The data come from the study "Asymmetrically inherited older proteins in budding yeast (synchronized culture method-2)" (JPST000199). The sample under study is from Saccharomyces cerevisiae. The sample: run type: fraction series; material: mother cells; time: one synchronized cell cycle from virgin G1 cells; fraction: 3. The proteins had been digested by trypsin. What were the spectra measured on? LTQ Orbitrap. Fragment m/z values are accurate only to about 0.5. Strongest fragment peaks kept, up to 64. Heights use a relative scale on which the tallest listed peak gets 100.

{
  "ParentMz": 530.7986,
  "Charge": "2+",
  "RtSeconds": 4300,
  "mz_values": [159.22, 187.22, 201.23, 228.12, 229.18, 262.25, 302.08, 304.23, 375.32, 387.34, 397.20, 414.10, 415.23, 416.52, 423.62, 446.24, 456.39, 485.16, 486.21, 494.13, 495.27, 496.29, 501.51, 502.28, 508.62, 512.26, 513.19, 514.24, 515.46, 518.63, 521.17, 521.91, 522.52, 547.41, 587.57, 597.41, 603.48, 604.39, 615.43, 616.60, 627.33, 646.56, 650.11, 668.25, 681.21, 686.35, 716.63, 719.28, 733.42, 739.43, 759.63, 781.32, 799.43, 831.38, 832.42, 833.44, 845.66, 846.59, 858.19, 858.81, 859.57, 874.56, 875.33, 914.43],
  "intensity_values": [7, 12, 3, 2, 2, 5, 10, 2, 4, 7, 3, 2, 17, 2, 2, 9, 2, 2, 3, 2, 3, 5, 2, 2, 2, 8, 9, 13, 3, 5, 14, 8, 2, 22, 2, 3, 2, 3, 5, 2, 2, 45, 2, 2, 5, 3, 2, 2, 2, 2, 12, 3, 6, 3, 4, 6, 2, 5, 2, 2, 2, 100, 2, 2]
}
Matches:
  SVDIVTAIDK (high, 99%)
Mods: none; Mass error: +1.4 ppm; Intensity explained: 70%; Bonds covered: 7 of 9; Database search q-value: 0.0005; Taxon: Saccharomyces cerevisiae; Measured neutral mass: 1059.583 Da; Residues the ladder does not order: S1-V2, D9-K10
Assignments:
159.22: a2
187.22: b2
262.25: y2
302.08: b3
375.32: y3
387.34: a4
397.20: b4-H2O
415.23: b4
446.24: y4
496.29: b5-H2O
514.24: b5
521.91: parent-H2O++
547.41: y5
597.41: b6-H2O
615.43: b6
616.60: b6 13C
646.56: y6
686.35: b7
759.63: y7
799.43: b8
874.56: y8